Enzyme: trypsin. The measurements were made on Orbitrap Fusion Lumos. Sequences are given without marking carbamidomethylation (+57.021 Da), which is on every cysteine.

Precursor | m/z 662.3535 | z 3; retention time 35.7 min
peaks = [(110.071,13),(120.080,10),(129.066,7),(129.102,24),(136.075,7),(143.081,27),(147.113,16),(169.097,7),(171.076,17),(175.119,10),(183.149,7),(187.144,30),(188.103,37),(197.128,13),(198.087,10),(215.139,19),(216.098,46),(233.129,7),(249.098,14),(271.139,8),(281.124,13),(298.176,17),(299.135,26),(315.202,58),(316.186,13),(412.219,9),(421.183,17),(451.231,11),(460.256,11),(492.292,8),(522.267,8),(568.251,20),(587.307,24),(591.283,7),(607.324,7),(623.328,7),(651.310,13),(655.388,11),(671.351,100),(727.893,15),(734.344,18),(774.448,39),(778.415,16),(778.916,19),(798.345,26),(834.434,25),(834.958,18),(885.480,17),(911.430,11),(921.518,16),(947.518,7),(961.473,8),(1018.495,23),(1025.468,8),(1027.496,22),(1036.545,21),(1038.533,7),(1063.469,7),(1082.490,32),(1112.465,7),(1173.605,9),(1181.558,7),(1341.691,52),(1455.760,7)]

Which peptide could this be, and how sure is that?
NTTITIPAHDFPSFKPAK
Match probability: 99%

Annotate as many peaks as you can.
y1 +K = 147.113; y3 +PA = 315.202; y7 = 774.448; y8 +F = 921.518; y9 +D = 1036.545; y10 +H = 1173.605; y10++ = 587.307; y12 +PA = 1341.691; y12++ = 671.351; y13++ +I = 727.893; y14++ +T = 778.415; y15++ +I = 834.958; y16++ +T = 885.480; b2 +NT = 216.098; y1-H2O = 129.102; y3-NH3 = 298.176; b2-H2O = 198.087; b3-H2O = 299.135; b4-H2O = 412.219; a2 = 188.103; PA internal = 169.097; TI-CO internal = 187.144; TI-H2O internal = 197.128; TI internal = 215.139; TTI internal = 316.186; PAHD internal = 421.183; PSFK internal = 460.256; PAHDF internal = 568.251; imm. H = 110.071; imm. F = 120.080; y14++ 13C = 778.916
Likely also present: AAVGNIM[+15.9949]EAFER/2 at m/z 662.32, with b2 = 143.081; y1 = 175.119; y3 = 451.231; y4 = 522.267; y5 = 651.310; y6 = 798.345; y7 = 911.430; y8 = 1025.468; y9 = 1082.490; y10 = 1181.558